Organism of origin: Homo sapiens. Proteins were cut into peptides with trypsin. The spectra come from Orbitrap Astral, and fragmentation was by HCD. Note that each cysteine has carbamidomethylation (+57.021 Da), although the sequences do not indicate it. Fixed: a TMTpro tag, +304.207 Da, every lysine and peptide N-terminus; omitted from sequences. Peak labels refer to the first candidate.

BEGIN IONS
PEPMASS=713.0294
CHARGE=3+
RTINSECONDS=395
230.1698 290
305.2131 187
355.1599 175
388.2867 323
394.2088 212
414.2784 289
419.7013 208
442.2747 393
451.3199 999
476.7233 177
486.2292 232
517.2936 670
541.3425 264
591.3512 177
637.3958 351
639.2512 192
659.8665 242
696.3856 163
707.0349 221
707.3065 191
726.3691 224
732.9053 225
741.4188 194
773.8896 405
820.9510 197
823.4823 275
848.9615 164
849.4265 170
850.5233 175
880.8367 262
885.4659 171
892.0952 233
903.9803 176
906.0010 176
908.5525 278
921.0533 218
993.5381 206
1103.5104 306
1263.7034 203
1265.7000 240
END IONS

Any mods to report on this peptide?
No, none.

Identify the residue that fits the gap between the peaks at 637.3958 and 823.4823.
The difference is 186.0865, which corresponds to tryptophan (W), residue mass 186.0793.

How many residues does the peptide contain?
Its length is 12 residues.

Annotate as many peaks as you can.
305.2131 is whole tag, 394.2088 is b4++, 414.2784 is a1+, 442.2747 is b1+, 451.3199 is y1+, 486.2292 is b6-NH3++, 541.3425 is b2+, 637.3958 is y2+, 707.0349 is precursor-H2O+++, 823.4823 is y3+, 1103.5104 is b7+

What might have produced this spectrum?
HVMDNSDPNWWK
Probability correct: 0.99

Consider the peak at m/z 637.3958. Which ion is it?
Peak at m/z 637.3958, assigned y2+: the last 2 residues (WK), charge 1+.